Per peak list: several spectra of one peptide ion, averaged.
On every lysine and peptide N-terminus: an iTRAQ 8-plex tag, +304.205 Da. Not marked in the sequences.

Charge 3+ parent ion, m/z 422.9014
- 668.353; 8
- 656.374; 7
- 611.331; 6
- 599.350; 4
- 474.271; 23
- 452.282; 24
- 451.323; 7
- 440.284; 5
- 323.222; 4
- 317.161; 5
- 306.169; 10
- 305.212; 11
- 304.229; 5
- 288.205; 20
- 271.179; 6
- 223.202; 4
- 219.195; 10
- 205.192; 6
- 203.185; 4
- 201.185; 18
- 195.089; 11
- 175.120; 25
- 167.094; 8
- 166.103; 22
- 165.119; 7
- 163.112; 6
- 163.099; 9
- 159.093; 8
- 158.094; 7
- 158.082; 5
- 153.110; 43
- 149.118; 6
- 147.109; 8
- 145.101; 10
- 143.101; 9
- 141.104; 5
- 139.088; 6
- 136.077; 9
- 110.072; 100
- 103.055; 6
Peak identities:
- imm H, 110.072
- y1-NH3, 158.094
- int GH-CO, 167.094
- y1, 175.120
- int GH, 195.089
- y2-NH3, 271.179
- y2, 288.205
- whole tag, 305.212
- y5^2, 306.169
- b1, 452.282
- y4, 474.271
- b2, 599.350
- y5, 611.331
- b3, 656.374
- y6, 668.353
Likeliest peptide: FFGHGELR
Posterior probability: 99%
PTMs: only the fixed ones | Theoretical neutral mass: 1265.6824 Da | From protein: Transcriptional regulator YqjI (yqjI, P64588) | Residues: 57-64 | Taxon: Escherichia coli | Order not shown by the fragments: G5-E6

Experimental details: Sample: Escherichia coli. Fragmentation method: HCD.